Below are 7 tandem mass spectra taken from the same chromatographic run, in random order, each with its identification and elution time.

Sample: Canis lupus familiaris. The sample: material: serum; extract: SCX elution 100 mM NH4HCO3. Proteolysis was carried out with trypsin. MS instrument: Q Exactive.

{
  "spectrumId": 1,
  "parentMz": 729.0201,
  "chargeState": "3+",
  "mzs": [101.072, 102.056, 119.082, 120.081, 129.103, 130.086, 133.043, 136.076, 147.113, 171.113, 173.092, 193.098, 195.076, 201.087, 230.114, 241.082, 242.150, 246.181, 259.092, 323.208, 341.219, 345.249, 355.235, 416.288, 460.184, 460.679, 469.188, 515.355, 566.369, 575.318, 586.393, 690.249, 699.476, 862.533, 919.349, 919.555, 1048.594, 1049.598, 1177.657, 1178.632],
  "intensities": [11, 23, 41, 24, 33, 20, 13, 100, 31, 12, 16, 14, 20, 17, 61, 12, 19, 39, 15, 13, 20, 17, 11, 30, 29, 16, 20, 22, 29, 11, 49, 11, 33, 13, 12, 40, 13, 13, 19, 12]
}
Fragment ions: 101.07 imm. Q; 102.06 imm. E; 129.10 y1-H2O; 130.09 y1-NH3; 133.04 imm. C(cam); 136.08 imm. Y; 147.11 y1; 171.11 internal AV; 173.09 internal TA; 201.09 internal AE; 230.11 b2; 241.08 internal EE-H2O; 242.15 internal AVA; 246.18 y2; 259.09 internal EE; 341.22 internal AVAV; 345.25 y3; 355.24 internal LAVA; 416.29 y4; 515.36 y5; 586.39 y6; 699.48 y7; 862.53 y8; 919.35 b9-H2O; 919.56 y9; 1048.59 y10; 1049.60 y10 isotope; 1177.66 y11
Possible peptides:
1. TQGSTC[Carbamidomethyl]SNTAEEGYLAVAVVK | 0.99
tR = 102.2 min

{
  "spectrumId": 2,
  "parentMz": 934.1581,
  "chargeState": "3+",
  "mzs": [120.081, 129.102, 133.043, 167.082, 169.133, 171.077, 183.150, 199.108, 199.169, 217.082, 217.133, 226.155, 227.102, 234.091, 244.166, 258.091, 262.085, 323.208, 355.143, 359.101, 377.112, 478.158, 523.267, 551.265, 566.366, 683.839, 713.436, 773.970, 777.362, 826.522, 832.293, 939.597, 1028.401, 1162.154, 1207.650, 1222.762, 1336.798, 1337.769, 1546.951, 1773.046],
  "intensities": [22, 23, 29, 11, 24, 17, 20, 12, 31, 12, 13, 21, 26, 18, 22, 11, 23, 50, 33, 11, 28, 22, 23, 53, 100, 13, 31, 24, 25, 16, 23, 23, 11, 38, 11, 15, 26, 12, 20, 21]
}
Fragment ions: 120.08 imm. F; 129.10 y1-H2O; 133.04 a1; 199.11 internal TP; 217.08 internal TD; 226.16 y2-H2O; 227.10 internal PE; 234.09 a2; 244.17 y2; 258.09 internal PC[Carbamidomethyl]; 262.09 b2; 323.21 internal PPK; 355.14 internal PPC[Carbamidomethyl]; 359.10 b3-H2O; 377.11 b3; 478.16 b4; 551.27 internal PPC[Carbamidomethyl]PV; 566.37 y5; 713.44 y6; 773.97 y15++; 826.52 y7; 832.29 b7; 939.60 y8; 1028.40 b9; 1162.15 y22++; 1222.76 y11; 1336.80 y13; 1546.95 y15; 1773.05 y17
Possible peptides:
1. C[Carbamidomethyl]TDTPPC[Carbamidomethyl]PVPEPLGGPSVLIFPPKPK | 0.99
tR = 126.9 min

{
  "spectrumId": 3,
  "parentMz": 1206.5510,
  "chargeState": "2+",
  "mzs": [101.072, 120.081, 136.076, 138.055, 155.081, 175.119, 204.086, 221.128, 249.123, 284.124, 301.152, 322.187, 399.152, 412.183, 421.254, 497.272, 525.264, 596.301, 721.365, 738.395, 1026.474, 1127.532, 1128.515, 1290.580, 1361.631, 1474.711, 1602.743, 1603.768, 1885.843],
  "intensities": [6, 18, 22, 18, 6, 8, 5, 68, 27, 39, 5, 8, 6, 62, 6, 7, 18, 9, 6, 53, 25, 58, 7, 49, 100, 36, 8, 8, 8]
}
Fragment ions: 101.07 imm. Q; 120.08 imm. F; 136.08 imm. Y; 155.08 internal PG; 175.12 y1; 221.13 a2; 249.12 b2; 284.12 internal PGE; 322.19 y2; 399.15 internal DPGE; 412.18 b3; 421.25 y3; 525.26 internal PGEQI; 596.30 internal PGEQIA; 721.37 y6-NH3; 738.40 y6; 1026.47 y8; 1127.53 y9; 1290.58 y10; 1361.63 y11; 1474.71 y12; 1602.74 y13
Possible peptides:
1. TFYDPGEQIAYTC[Carbamidomethyl]QPGYVFR | 0.99
tR = 114.2 min

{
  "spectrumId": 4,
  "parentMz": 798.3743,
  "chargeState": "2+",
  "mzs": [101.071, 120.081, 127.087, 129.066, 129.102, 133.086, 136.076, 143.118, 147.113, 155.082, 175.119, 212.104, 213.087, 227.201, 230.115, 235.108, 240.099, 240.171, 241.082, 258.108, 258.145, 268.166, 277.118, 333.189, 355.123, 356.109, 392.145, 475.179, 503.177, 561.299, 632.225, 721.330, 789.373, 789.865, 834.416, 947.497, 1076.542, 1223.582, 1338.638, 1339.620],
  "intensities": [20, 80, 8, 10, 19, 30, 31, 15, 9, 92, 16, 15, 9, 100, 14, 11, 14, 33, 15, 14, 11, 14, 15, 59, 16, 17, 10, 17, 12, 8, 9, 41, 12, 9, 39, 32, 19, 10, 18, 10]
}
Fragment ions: 101.07 a1; 120.08 imm. F; 175.12 y1; 230.12 a2; 240.10 b2-H2O; 241.08 b2-NH3; 258.11 b2; 277.12 internal FE; 333.19 y3; 355.12 b3-H2O; 356.11 b3-NH3; 392.15 internal EDF; 503.18 b4-NH3; 561.30 y5; 632.23 b5-NH3; 721.33 y6; 789.37 prec-H2O++; 789.87 prec-NH3++; 834.42 y7; 947.50 y8; 1076.54 y9; 1338.64 y11
Possible peptides:
1. QEDFELLC[Carbamidomethyl]LDGTR | 0.99
tR = 114.5 min

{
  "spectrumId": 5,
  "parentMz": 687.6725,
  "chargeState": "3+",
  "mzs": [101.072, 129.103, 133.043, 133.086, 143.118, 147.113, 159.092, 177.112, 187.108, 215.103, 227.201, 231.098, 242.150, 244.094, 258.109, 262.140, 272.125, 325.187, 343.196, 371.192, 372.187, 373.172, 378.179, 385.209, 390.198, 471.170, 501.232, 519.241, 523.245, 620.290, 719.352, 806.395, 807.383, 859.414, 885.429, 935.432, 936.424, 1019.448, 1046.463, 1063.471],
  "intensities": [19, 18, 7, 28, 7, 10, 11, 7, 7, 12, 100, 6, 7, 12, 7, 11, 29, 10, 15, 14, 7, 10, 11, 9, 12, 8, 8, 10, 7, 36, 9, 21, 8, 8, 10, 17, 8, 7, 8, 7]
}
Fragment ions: 101.07 imm. Q; 129.10 y1-H2O; 147.11 y1; 187.11 a2; 215.10 b2; 231.10 internal TE; 242.15 internal IQ; 244.09 internal QD; 258.11 internal QE; 262.14 y2; 272.13 b3; 343.20 a4; 371.19 b4; 372.19 y3-H2O; 373.17 y3-NH3; 385.21 internal DGVI; 390.20 y3; 501.23 y4-H2O; 519.24 y4; 523.25 y9-H2O++; 620.29 y5; 719.35 y6; 806.40 y7; 885.43 b9; 935.43 y8; 1046.46 y9-NH3
Possible peptides:
1. VDGVIQDTGIQESVTEQDK | 0.99
tR = 86.4 min

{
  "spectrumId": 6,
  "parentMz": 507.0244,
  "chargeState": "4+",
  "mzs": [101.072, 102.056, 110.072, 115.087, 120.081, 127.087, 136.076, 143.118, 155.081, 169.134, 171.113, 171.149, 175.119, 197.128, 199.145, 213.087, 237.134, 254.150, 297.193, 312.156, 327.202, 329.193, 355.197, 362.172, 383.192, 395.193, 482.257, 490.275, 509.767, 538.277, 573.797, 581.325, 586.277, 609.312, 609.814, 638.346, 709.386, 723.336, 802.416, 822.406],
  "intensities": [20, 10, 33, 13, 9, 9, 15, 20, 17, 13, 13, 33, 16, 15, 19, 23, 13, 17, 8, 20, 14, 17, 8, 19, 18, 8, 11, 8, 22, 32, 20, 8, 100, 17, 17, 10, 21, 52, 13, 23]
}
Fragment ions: 101.07 imm. Q; 110.07 imm. H; 127.09 internal GP-CO; 143.12 internal VA-CO; 155.08 internal GP; 169.13 internal PV-CO; 171.11 internal VA; 171.15 a2; 175.12 y1; 197.13 internal PV; 199.15 b2; 213.09 internal PD; 237.13 internal VH; 254.15 internal GPV; 312.16 internal PDV; 327.20 b3; 329.19 y3; 362.17 y6++; 383.19 internal PDVA; 482.26 y19++++; 509.77 y9++; 538.28 y10++; 573.80 y11++; 586.28 y5; 609.31 y12++; 609.81 y12++ isotope; 638.35 b6; 709.39 b7; 723.34 y6; 822.41 y7
Possible peptides:
1. VVQPDVAVAAGPVVHPC[Carbamidomethyl]PGR | 0.99
tR = 102.3 min

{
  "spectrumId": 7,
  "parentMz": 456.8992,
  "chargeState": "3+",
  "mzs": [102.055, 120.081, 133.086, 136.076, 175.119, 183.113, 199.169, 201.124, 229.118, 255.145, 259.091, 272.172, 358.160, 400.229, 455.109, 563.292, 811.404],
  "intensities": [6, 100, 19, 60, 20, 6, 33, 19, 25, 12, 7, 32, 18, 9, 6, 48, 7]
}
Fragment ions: 102.06 imm. E; 120.08 imm. F; 136.08 imm. Y; 175.12 y1; 201.12 a2; 229.12 b2; 255.15 y2-NH3; 259.09 internal EE; 272.17 y2; 358.16 b3; 400.23 y3; 563.29 y4; 811.40 y6
Possible peptides:
1. VEEVTTFYQPR | 0.99
tR = 89.5 min